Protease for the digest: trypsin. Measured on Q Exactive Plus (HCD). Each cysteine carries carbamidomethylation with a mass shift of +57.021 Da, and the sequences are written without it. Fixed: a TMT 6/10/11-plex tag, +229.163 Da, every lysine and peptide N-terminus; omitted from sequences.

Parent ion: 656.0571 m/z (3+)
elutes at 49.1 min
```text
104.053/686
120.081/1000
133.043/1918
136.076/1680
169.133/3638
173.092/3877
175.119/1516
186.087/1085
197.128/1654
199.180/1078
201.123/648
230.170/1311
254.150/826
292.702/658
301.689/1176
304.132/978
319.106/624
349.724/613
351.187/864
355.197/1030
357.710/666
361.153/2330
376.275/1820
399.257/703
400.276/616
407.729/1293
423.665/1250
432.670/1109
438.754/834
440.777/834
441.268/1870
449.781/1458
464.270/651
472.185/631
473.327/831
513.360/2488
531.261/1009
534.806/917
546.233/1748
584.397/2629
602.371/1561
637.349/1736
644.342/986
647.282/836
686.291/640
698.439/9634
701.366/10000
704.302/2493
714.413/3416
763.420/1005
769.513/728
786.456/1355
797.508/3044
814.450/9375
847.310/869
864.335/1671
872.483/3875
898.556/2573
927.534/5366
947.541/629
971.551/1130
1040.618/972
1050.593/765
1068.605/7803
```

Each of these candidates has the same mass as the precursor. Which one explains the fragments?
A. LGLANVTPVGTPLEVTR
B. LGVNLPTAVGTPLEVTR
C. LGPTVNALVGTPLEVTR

LGLANVTPVGTPLEVTR, labeled A.

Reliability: 99%
Labelled peaks: 175.119 [y1], 230.170 [whole tag], 254.150 [int. PVG], 355.197 [int. TPVG], 357.710 [y6^2+], 400.276 [b2], 513.360 [b3], 534.806 [y10^2+], 584.397 [b4], 698.439 [b5], 714.413 [y6], 769.513 [a6], 797.508 [b6], 872.483 [y8], 898.556 [b7], 971.551 [y9], 1050.593 [y10-18], 1068.605 [y10]